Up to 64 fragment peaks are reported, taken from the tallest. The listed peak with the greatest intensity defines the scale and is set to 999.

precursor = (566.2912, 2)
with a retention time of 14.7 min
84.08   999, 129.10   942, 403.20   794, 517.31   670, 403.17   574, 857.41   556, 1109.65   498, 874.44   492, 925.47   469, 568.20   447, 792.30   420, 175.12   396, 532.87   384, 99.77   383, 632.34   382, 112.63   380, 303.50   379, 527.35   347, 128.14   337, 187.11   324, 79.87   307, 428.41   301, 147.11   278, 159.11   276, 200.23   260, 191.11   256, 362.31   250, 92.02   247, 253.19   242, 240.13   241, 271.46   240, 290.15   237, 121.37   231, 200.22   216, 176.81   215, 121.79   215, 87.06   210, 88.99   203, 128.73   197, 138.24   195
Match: VSANQDVKDR 0.99
Calculated monoisotopic mass: 1130.5680 Da; Precursor error: -0.1 ppm; Explained intensity: 32%; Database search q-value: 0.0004; Taxon: Schistosoma mansoni; Stretches of unproven order: V1-S2, N4-Q5, V7-K8
Peak annotations: y1 at 175.12 | y2 at 290.15 | y4 at 517.31 | y5 at 632.34 | y7 at 874.44 | b2 at 187.11 | y7-NH3 at 857.41 | b3-H2O at 240.13 | a2 at 159.11 | imm(K-NH3) at 84.08 | imm(N) at 87.06

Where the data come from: The biological source of the sample is Schistosoma mansoni. Sample conditions: material: esophageal fragment; time: adult, 45 days after mouse infection. Enzyme used for proteolysis: trypsin.